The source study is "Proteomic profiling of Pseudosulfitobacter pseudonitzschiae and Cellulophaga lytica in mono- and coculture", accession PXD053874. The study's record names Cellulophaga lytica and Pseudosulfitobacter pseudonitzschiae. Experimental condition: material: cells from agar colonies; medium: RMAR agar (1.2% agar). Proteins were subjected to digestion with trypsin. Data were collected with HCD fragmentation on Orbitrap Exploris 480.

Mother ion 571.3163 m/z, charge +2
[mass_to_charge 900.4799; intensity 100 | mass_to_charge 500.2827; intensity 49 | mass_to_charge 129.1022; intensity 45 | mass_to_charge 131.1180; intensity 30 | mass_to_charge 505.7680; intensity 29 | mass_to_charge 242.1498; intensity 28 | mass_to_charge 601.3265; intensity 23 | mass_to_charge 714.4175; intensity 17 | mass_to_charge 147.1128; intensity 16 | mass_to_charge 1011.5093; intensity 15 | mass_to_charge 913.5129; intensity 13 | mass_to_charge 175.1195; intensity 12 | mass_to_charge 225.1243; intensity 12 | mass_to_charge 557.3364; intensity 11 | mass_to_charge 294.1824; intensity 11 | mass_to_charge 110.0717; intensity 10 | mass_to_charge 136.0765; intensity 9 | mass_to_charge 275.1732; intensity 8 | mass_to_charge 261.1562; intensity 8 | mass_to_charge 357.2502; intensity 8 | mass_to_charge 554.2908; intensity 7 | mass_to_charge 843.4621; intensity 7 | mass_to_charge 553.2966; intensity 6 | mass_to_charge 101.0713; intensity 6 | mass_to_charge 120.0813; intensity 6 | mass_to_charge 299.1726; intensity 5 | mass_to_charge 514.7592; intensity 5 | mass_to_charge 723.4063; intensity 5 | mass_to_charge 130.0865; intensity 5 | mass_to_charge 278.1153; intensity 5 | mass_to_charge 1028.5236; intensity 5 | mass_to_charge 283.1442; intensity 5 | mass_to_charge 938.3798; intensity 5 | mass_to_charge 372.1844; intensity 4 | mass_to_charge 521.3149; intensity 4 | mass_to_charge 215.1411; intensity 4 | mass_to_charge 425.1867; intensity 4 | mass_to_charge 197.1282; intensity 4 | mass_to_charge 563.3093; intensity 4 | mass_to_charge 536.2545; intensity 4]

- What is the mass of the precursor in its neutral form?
  From (m/z − 1.00728) × 2 we get 1140.618 Da.

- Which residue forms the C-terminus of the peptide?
  K (lysine).

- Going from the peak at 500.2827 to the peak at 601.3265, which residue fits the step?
  Peak-to-peak difference 101.0438; matches threonine (T), residue mass 101.0477.

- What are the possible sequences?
  LQGEITPQGAK - 0.99

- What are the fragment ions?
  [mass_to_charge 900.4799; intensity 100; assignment y9 | mass_to_charge 500.2827; intensity 49; assignment y5 | mass_to_charge 129.1022; intensity 45; assignment y1-H2O | mass_to_charge 131.1180; intensity 30; assignment none | mass_to_charge 505.7680; intensity 29; assignment y10-H2O 2+ | mass_to_charge 242.1498; intensity 28; assignment b2 | mass_to_charge 601.3265; intensity 23; assignment y6 | mass_to_charge 714.4175; intensity 17; assignment y7 | mass_to_charge 147.1128; intensity 16; assignment y1 | mass_to_charge 1011.5093; intensity 15; assignment y10-NH3 | mass_to_charge 913.5129; intensity 13; assignment none | mass_to_charge 175.1195; intensity 12; assignment none | mass_to_charge 225.1243; intensity 12; assignment b2-NH3 | mass_to_charge 557.3364; intensity 11; assignment none | mass_to_charge 294.1824; intensity 11; assignment none | mass_to_charge 110.0717; intensity 10; assignment none | mass_to_charge 136.0765; intensity 9; assignment none | mass_to_charge 275.1732; intensity 8; assignment y3 | mass_to_charge 261.1562; intensity 8; assignment none | mass_to_charge 357.2502; intensity 8; assignment none | mass_to_charge 554.2908; intensity 7; assignment none | mass_to_charge 843.4621; intensity 7; assignment y8 | mass_to_charge 553.2966; intensity 6; assignment none | mass_to_charge 101.0713; intensity 6; assignment Imm-Q | mass_to_charge 120.0813; intensity 6; assignment none | mass_to_charge 299.1726; intensity 5; assignment b3 | mass_to_charge 514.7592; intensity 5; assignment none | mass_to_charge 723.4063; intensity 5; assignment none | mass_to_charge 130.0865; intensity 5; assignment y1-NH3 | mass_to_charge 278.1153; intensity 5; assignment none | mass_to_charge 1028.5236; intensity 5; assignment y10 | mass_to_charge 283.1442; intensity 5; assignment none | mass_to_charge 938.3798; intensity 5; assignment none | mass_to_charge 372.1844; intensity 4; assignment none | mass_to_charge 521.3149; intensity 4; assignment none | mass_to_charge 215.1411; intensity 4; assignment int IT | mass_to_charge 425.1867; intensity 4; assignment none | mass_to_charge 197.1282; intensity 4; assignment int IT-H2O | mass_to_charge 563.3093; intensity 4; assignment none | mass_to_charge 536.2545; intensity 4; assignment none]

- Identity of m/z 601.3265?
  The signal at m/z 601.3265 corresponds to y6, namely the last 6 residues (TPQGAK), charge 1+.

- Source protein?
  UDP-N-acetylglucosamine 1-carboxyvinyltransferase (murA, F0REH6, Cellulophaga lytica), residues 12 to 22.

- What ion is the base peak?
  You are looking at y9 at m/z 900.4799, which corresponds to the last 9 residues (GEITPQGAK), charge 1+.